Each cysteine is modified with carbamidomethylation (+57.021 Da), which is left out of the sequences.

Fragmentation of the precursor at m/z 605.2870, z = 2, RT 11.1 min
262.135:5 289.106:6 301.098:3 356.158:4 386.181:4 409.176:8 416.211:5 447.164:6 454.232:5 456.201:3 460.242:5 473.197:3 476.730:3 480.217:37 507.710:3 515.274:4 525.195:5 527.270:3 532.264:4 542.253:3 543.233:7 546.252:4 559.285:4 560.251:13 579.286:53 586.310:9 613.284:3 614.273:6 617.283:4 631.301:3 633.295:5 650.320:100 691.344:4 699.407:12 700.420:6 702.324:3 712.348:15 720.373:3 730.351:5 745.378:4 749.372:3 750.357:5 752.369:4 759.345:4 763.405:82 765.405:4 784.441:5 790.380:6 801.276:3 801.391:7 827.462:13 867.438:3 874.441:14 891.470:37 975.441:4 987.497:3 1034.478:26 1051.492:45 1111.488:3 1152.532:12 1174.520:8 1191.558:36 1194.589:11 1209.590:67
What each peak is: 650.320 is y6; 763.405 is y7; 579.286 is y5; 1051.492 is y9; 480.217 is y4; 891.470 is y8; 1034.478 is y9-NH3; 712.348 is b7-H2O; 874.441 is y8-NH3; 827.462 is y8-CH4SO; 560.251 is b5; 699.407 is y7-CH4SO; 1152.532 is y10; 409.176 is y3; 543.233 is b5-NH3; 801.391 is b8; 447.164 is b4; 633.295 is y6-NH3; 262.135 is y2; 730.351 is b7; 745.378 is y7-H2O; 613.284 is b6-H2O; 301.098 is b3-H2O; 987.497 is y9-CH4SO
Peptide candidates:
1. GTCQLAVAM[+15.9949]DK	99%
Modified residues: oxidation on M9; Molecular formula: C48H84N14O18S2; Precursor mass error: +5.4 ppm; Matched intensity: 66%; Cleavages seen: 9 of 10; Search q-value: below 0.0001

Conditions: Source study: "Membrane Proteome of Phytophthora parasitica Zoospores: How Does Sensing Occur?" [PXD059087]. The sample derives from Phytophthora nicotianae. The sample: material: zoospore flagella membrane fraction; time: zoospore stage; medium: V8 liquid medium, then 2% water agar for 7 days, zoospores released in water; extract: membrane-enriched (Mem-PER), SDS-PAGE gel band in-gel tryptic digest. Enzymatic digestion was performed using trypsin. The mass spectrometer used for acquisition was timsTOF Pro.